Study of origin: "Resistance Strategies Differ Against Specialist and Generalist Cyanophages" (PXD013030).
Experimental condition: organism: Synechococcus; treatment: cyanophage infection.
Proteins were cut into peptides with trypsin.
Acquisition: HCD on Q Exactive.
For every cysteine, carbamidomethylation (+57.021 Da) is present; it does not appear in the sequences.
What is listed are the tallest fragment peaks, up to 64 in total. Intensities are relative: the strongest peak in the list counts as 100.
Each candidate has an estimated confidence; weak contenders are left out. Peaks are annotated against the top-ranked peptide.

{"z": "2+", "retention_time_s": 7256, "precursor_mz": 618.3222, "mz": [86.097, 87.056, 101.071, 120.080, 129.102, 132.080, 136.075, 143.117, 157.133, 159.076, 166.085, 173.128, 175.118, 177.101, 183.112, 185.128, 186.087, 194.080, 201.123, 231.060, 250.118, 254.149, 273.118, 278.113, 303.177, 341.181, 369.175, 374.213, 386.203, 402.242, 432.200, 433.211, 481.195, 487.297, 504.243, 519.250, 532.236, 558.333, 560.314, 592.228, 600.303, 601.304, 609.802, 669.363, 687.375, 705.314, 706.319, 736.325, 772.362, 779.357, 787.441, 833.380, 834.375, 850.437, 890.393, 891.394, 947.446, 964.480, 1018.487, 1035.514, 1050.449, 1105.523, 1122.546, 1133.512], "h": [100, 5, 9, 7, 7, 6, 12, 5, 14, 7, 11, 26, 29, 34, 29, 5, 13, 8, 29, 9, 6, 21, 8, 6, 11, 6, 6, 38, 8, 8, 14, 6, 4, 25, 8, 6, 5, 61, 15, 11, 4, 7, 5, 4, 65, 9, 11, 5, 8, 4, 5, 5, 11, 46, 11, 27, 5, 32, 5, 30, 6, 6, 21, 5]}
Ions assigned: no ion series assigned
Sequence: no reliable match
Precursor neutral mass: 1234.630 Da